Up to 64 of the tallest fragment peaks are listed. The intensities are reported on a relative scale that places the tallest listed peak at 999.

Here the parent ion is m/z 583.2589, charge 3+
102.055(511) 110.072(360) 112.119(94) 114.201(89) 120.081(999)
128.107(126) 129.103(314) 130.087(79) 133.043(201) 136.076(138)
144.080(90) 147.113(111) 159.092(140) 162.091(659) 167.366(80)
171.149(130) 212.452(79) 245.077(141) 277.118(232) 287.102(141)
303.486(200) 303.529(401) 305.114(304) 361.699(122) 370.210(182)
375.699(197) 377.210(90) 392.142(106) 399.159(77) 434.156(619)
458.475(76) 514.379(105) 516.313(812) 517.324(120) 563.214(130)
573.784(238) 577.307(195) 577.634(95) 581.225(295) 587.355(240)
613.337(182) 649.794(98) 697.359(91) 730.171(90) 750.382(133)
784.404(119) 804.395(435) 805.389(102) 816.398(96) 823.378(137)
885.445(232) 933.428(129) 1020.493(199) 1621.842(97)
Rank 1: (ac)-FDEFFSEGC(cam)APGSKK
P(correct): 85%
Modifications: acetylation on the N-terminus and carbamidomethylation on C9; Elemental formula: C78H110N18O26S; Precursor error: -0.6 ppm; Cleavages seen: 9 of 14; Order taken from the database: F1-D2, G8-C9, P11-K14
Ions assigned: 102.055: imm E, 120.081: imm F, 129.103: y1-H2O, 130.087: y1-NH3, 133.043: imm C(cam), 147.113: y1, 162.091: a1, 245.077: int(DE), 277.118: a2, 287.102: b2-H2O, 305.114: b2, 370.210: int(PGSK), 434.156: b3, 516.313: y5, 563.214: b4-H2O, 581.225: b4, 587.355: y6, 804.395: y8, 933.428: y9, 1020.493: y10

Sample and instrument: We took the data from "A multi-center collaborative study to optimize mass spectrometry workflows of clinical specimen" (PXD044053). Species: Homo sapiens. Cleaved with trypsin. Note that fragmentation was by HCD.